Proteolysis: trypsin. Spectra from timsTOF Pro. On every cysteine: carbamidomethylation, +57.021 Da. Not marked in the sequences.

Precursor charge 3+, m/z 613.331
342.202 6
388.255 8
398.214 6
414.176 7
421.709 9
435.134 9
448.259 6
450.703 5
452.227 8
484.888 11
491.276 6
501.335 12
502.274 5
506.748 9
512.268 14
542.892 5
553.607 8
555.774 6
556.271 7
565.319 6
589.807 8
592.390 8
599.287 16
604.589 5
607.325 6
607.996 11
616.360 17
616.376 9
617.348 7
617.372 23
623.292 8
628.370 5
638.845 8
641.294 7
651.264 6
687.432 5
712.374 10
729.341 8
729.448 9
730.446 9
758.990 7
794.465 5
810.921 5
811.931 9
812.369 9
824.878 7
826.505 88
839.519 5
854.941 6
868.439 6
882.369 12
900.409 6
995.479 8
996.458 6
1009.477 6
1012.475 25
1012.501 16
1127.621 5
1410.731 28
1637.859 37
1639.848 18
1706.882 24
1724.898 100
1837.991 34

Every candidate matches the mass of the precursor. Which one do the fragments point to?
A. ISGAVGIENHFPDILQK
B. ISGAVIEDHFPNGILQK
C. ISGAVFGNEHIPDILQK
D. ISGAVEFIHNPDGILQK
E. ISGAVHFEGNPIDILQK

Candidate E: ISGAVHFEGNPIDILQK.

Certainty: near certain
Fragment matches:
388.255 y3+
501.335 y4+
616.360 y5+
729.448 y6+
826.505 y7+
1410.731 y12+
1637.859 y15+
1724.898 y16+
565.319 b6+
712.374 b7+
1012.475 b10+
506.748 b10++
810.921 y15-NH3++
1706.882 y16-H2O+
607.325 prec-H2O+++
342.202 int IDI
414.176 int HFE